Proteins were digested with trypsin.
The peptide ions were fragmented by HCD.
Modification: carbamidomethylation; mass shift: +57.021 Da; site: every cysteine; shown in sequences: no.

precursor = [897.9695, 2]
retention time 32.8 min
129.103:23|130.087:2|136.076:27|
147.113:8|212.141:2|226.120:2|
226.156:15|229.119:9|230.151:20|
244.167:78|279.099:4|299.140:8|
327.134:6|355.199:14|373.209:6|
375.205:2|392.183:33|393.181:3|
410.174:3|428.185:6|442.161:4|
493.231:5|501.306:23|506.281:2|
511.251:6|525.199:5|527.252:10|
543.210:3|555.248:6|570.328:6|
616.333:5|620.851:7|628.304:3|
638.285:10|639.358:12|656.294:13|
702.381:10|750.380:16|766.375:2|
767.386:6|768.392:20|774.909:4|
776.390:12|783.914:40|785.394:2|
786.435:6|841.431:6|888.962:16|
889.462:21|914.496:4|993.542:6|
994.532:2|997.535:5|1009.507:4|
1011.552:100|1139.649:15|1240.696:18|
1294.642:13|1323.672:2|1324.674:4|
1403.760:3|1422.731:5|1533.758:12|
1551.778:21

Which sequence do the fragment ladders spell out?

The precursor's neutral mass is 1793.924 Da, given m/z 897.9695 and charge 2+.

y ladder from the C-terminus, baseline water + proton = 19.018:
y1 147.113: +128.095 = K
y2 244.167: +97.054 = P
y3 373.209: +129.042 = E
y4 501.306: +128.097 = K
y5 616.333: +115.027 = D
y7 786.435: +170.102 = a gap consistent with A + V, or G + L/I
y8 914.496: +128.061 = Q
y9 1011.552: +97.056 = P
y10 1139.649: +128.097 = K
y11 1240.696: +101.047 = T
y12 1403.760: +163.064 = Y
Step from the last y ion to MH+: 391.17 = a gap, not read here

b series from the N-terminal end, starting value H+ (1.007):
b2 229.119: +228.112 = a gap consistent with D + L/I, or E + V, or M + P
b3 392.183: +163.064 = Y
b4 555.248: +163.065 = Y
b5 656.294: +101.046 = T
b 1009.507: +353.213 = a gap, not read here
b 1294.642: +285.135 = a gap consistent with E + R, or V + W
b 1422.731: +128.089 = K
b 1551.778: +129.047 = E
Whole peptide (MH+, less water) minus the last b ion: 225.14 = a gap consistent with K + P

The steps fix {228.112}YYTKPQ{170.102}DKEPK, where a mass stands for residues that they leave open.

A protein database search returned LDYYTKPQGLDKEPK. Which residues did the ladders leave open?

Gap 228.112 -> LD (228.111)
Gap 170.102 -> GL (170.106)
Whole peptide: calculated 1793.920 Da, measured 1793.924.

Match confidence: 99%
Interpreted peaks:
129.103  y1-H2O
130.087  y1-NH3
136.076  imm(Y)
147.113  y1
212.141  internal-TK-H2O
226.120  internal-PQ
226.156  y2-H2O
229.119  b2
230.151  internal-TK
244.167  y2
279.099  internal-DY
299.140  internal-YY-CO
327.134  internal-YY
355.199  y3-H2O
373.209  y3
392.183  b3
410.174  internal-YYT-H2O
428.185  internal-YYT
442.161  internal-DYY
501.306  y4
506.281  y9^2
511.251  internal-PQGLD
527.252  a4
543.210  internal-DYYT
555.248  b4
570.328  y10^2
616.333  y5
620.851  y11^2
628.304  a5
638.285  b5-H2O
656.294  b5
702.381  y12^2
766.375  b6-H2O
767.386  b13-H2O^2
774.909  y13-H2O^2
776.390  b13^2
783.914  y13^2
786.435  y7
841.431  y14^2
888.962  prec-H2O^2
889.462  prec-NH3^2
914.496  y8
993.542  y9-H2O
994.532  y9-NH3
1009.507  b8
1011.552  y9
1139.649  y10
1240.696  y11
1294.642  b11
1403.760  y12
1422.731  b12
1533.758  b13-H2O
1551.778  b13